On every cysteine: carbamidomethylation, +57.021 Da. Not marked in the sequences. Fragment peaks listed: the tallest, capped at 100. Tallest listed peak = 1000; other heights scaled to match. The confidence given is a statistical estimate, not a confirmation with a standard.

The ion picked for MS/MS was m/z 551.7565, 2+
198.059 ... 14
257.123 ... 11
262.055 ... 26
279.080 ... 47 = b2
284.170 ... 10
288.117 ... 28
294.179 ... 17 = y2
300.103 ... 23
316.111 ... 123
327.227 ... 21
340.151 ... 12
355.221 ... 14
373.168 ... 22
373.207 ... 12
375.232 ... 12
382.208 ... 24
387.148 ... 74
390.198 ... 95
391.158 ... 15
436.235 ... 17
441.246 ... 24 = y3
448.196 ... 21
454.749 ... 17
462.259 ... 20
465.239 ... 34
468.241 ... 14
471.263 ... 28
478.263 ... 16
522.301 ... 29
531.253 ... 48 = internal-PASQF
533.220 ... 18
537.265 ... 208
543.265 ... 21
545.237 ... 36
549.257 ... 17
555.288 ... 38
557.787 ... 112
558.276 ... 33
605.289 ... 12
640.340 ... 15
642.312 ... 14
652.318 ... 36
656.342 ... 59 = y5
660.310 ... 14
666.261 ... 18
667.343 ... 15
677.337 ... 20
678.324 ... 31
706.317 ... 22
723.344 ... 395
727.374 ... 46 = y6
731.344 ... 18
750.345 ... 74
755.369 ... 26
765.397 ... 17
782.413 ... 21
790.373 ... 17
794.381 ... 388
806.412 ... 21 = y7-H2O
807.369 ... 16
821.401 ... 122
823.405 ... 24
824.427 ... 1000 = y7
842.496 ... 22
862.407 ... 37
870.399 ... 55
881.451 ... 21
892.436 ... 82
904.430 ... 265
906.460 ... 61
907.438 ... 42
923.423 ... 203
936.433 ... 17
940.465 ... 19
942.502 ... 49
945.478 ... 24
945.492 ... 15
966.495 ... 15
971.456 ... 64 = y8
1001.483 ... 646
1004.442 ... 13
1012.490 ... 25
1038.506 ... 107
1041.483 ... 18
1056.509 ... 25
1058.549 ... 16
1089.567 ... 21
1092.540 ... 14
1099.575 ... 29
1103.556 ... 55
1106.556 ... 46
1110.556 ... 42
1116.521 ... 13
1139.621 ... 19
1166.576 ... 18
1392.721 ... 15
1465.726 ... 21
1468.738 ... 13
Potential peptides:
* MM(ox)PASQFFK | 0.95
Mods: oxidation on M2 | Precursor error: -0.3 ppm | Intensity explained: 22% | Bond coverage: 6 of 8 | Protein match: Cytosolic 10-formyltetrahydrofolate dehydrogenase (Aldh1l1, Q8R0Y6) | Species: Mus musculus

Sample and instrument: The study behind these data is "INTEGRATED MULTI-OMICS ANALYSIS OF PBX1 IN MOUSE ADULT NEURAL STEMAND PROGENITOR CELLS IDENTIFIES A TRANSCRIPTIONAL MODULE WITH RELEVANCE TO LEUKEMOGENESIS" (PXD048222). Source organism: Mus musculus. Enzyme: trypsin. Mass spectrometer used: timsTOF Pro 2. Multiply charged fragments may be listed at their singly charged m/z, since the data were charge-deconvoluted.